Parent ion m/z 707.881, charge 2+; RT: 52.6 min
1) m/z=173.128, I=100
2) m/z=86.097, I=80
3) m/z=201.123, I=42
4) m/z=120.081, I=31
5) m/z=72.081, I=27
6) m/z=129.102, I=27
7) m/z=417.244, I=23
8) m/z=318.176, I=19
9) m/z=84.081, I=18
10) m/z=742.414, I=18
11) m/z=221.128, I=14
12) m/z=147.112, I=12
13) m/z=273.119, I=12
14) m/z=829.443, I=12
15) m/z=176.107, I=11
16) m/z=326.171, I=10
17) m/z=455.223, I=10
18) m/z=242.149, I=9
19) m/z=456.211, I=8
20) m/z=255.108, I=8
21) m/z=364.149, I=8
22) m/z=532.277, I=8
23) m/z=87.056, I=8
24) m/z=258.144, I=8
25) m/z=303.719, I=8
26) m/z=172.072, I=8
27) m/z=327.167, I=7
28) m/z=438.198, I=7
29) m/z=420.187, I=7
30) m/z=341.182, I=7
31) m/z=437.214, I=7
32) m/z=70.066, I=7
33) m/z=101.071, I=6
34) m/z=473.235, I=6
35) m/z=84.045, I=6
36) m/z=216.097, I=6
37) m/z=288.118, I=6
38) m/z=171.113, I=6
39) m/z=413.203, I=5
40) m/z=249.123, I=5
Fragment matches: 147.112 -> y1 +K, 318.176 -> y3 +GN, 417.244 -> y4 +V, 532.277 -> y5 +D, 742.414 -> y7 +PL, 829.443 -> y8 +S, 201.123 -> b2 +SL, 258.144 -> b3 +G, 473.235 -> b5 +NT, 129.102 -> y1-18, 455.223 -> b5-18, 456.211 -> b5-17, 173.128 -> a2, 171.113 -> int LG, 172.072 -> int GN, 216.097 -> int NT, 255.108 -> int GNT-18, 273.119 -> int GNT, 326.171 -> int PLD, 413.203 -> int SPLD, 70.066 -> immonium P, 72.081 -> immonium V, 84.081 -> immonium K-17, 86.097 -> immonium L/I, 87.056 -> immonium N
Candidates:
1. SLGNTISPLDVGNK (confidence 99%)
Mods: none | Elemental formula: C60H103N17O22 | Calculated mass: 1413.7464 Da | Intensity explained: 78% | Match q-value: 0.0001 | Protein: Isoleucine--tRNA ligase (ileS, A0A3F3H804) | Residues: 601-614 | Protein's organism: Fructobacillus tropaeoli | Stretches of unproven order: S1-L2, N4-T5, P8-L9, G12-N13

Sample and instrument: The biological source of the sample is Fructobacillus tropaeoli. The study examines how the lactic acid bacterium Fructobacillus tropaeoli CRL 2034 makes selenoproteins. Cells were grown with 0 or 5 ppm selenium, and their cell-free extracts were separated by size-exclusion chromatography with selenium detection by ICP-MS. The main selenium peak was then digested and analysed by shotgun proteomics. The sample: strain: CRL 2034; material: cell-free extract; medium: MRSf; time: 24 h growth; extract: size-exclusion chromatography selenium peak fraction, trypsin digest. The digesting enzyme was trypsin. The instrument in this experiment was Q Exactive HF; ions were fragmented by HCD.